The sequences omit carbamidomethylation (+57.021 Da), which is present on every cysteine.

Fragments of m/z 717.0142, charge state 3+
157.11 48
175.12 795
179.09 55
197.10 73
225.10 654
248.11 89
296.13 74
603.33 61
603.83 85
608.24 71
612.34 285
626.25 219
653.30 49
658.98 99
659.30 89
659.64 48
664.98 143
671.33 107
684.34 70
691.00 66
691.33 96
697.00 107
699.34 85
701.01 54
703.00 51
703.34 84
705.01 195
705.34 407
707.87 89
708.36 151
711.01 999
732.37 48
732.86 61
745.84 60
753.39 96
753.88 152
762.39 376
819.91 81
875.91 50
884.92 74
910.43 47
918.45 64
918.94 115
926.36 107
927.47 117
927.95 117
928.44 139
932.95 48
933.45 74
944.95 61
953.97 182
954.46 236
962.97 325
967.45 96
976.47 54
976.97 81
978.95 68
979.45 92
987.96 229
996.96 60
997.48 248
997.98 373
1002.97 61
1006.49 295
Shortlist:
1) HSASQDGQDTIRGHPGSSRR, probability 90%
Modifications: none
Chemical formula: C84H137N35O32
Error: +1.8 ppm
Bond coverage: 8 of 19
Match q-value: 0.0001
Protein: Filaggrin (FLG, P20930)
Observed mass: 2148.021 Da
Peak annotations:
157.11 48 y1-18
175.12 795 y1
179.09 55 unassigned
197.10 73 a2
225.10 654 b2
248.11 89 unassigned
296.13 74 b3
603.33 61 y11-18^2
603.83 85 y11-18^2 13C
608.24 71 b6-18
612.34 285 y11^2
626.25 219 b6
653.30 49 unassigned
658.98 99 unassigned
659.30 89 unassigned
659.64 48 unassigned
664.98 143 unassigned
671.33 107 y19^3
684.34 70 unassigned
691.00 66 unassigned
691.33 96 unassigned
697.00 107 unassigned
699.34 85 unassigned
701.01 54 unassigned
703.00 51 unassigned
703.34 84 unassigned
705.01 195 unassigned
705.34 407 unassigned
707.87 89 unassigned
708.36 151 unassigned
711.01 999 parent-18^3
732.37 48 unassigned
732.86 61 unassigned
745.84 60 b14^2
753.39 96 y14-18^2
753.88 152 y14-17^2
762.39 376 y14^2
819.91 81 y15^2
875.91 50 unassigned
884.92 74 unassigned
910.43 47 unassigned
918.45 64 y17-18^2
918.94 115 y17-17^2
926.36 107 b9
927.47 117 unassigned
927.95 117 unassigned
928.44 139 unassigned
932.95 48 unassigned
933.45 74 unassigned
944.95 61 unassigned
953.97 182 y18-18^2
954.46 236 y18-17^2
962.97 325 y18^2
967.45 96 unassigned
976.47 54 unassigned
976.97 81 unassigned
978.95 68 b19-18^2
979.45 92 b19-17^2
987.96 229 b19^2
996.96 60 unassigned
997.48 248 y19-18^2
997.98 373 y19-17^2
1002.97 61 unassigned
1006.49 295 y19^2

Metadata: The sample is from Homo sapiens. Experimental condition: material: healthy skin; clinical group: healthy volunteer. Enzyme used for proteolysis: trypsin. Instrument: Q Exactive (fragmentation by HCD).